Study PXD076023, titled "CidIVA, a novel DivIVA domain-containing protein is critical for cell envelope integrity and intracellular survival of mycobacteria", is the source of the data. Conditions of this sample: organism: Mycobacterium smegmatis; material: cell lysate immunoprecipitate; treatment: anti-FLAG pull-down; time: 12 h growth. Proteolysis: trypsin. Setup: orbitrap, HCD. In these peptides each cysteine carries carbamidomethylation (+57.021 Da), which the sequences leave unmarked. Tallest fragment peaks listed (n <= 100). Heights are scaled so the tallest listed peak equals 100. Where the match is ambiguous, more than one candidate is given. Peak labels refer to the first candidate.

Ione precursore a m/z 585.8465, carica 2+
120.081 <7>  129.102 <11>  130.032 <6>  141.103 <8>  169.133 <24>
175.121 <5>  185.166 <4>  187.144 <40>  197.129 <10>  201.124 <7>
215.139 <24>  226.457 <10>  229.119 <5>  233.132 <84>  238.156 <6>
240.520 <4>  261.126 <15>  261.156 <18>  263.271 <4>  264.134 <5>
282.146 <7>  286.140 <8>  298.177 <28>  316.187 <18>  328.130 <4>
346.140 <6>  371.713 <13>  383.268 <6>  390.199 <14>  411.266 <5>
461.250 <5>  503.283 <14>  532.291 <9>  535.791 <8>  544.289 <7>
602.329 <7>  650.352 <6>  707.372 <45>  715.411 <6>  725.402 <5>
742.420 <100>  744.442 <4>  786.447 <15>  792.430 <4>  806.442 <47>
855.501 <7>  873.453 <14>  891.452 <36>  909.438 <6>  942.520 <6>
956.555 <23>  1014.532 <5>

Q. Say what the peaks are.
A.
  175.121 y1
  187.144 a2
  197.129 b2-H2O
  215.139 b2
  298.177 b3-H2O
  316.187 b3
  371.713 y7++
  411.266 b4-H2O
  461.250 y4
  532.291 y5
  725.402 y7-NH3
  742.420 y7
  855.501 y8
  956.555 y9

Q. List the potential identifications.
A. TLTLPLATNAR
Confidence: high, 99%
Other candidates: n/a

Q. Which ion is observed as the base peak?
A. Peak m/z 742.420 -> y7: the last 7 residues (PLATNAR), charge 1+.